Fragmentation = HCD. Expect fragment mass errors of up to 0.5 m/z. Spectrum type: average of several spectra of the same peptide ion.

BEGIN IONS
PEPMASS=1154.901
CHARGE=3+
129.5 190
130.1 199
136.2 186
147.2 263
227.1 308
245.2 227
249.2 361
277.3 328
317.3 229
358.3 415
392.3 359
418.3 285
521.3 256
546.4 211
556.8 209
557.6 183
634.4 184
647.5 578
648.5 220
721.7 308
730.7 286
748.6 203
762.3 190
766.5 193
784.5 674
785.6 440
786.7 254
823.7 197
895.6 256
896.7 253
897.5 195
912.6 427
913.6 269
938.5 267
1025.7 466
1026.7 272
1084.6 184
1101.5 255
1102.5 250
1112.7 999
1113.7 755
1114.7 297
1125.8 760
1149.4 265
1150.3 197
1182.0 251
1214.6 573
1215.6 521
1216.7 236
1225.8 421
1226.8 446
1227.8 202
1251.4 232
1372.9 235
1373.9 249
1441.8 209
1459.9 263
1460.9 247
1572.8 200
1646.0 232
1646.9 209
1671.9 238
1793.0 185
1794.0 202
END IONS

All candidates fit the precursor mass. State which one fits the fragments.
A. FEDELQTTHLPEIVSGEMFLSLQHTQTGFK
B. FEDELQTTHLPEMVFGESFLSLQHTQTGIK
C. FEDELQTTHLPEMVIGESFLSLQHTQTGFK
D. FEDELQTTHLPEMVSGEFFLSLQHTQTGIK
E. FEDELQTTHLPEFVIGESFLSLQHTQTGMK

B = FEDELQTTHLPEMVFGESFLSLQHTQTGIK.

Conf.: 0.99
Assigned peaks: [(130.1, "y1-NH3"), (147.2, "y1"), (249.2, "a2"), (277.3, "b2"), (317.3, "y3"), (392.3, "b3"), (418.3, "y4"), (521.3, "b4"), (546.4, "y5"), (634.4, "b5"), (647.5, "y6"), (648.5, "y6 isotope"), (730.7, "y13^2"), (762.3, "b6"), (766.5, "y7-H2O"), (784.5, "y7"), (785.6, "y7 isotope"), (823.7, "y15^2"), (895.6, "y8-NH3"), (912.6, "y8"), (913.6, "y8 isotope"), (1025.7, "y9"), (1026.7, "y9 isotope"), (1084.6, "b9-NH3"), (1101.5, "b9"), (1112.7, "y10"), (1113.7, "y10 isotope"), (1182.0, "y21^2"), (1214.6, "b10"), (1215.6, "b10 isotope"), (1225.8, "y11"), (1372.9, "y12"), (1373.9, "y12 isotope"), (1441.8, "y13-H2O"), (1459.9, "y13"), (1460.9, "y13 isotope"), (1646.0, "y15"), (1646.9, "y15 isotope"), (1793.0, "y16"), (1794.0, "y16 isotope")]